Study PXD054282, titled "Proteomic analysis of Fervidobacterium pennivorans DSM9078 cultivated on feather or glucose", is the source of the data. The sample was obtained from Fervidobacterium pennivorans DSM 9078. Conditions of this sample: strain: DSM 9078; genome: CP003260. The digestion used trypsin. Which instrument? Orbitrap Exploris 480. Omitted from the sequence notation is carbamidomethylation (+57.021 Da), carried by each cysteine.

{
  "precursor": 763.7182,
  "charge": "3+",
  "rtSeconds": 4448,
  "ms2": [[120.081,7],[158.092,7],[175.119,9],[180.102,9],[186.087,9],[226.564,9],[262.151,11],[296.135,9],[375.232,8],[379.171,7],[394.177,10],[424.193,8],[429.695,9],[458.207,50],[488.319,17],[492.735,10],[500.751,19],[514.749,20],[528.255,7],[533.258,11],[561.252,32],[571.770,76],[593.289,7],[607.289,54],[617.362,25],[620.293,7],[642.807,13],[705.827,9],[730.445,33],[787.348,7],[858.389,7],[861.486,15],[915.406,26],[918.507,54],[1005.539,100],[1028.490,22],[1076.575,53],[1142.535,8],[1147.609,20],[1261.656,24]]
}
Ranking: {"SAHGAHPEAGINAASGMLELLSR": "very high, 99%"}
Modifications: none | Molecular formula: C96H157N31O32S | Share of listed intensity explained: 90% | Backbone bonds with an ion: 18 of 22 | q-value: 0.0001 | Taxon: Fervidobacterium pennivorans | Neutral mass: 2288.133 Da | Order not fixed by the main ion series: S1-H3, G4-A5, P7-E8
Ions assigned: 158.092 -> y1-NH3; 175.119 -> y1; 186.087 -> internal-NA; 262.151 -> y2; 296.135 -> b3; 375.232 -> y3; 394.177 -> b8²⁺; 424.193 -> b5; 429.695 -> b9²⁺; 458.207 -> b10²⁺; 488.319 -> y4; 514.749 -> b11²⁺; 533.258 -> a6; 561.252 -> b6; 571.770 -> b12²⁺; 607.289 -> b13²⁺; 617.362 -> y5; 642.807 -> b14²⁺; 705.827 -> b16-H2O²⁺; 730.445 -> y6; 787.348 -> b8; 858.389 -> b9; 861.486 -> y7; 915.406 -> b10; 918.507 -> y8; 1005.539 -> y9; 1028.490 -> b11; 1076.575 -> y10; 1142.535 -> b12; 1147.609 -> y11; 1261.656 -> y12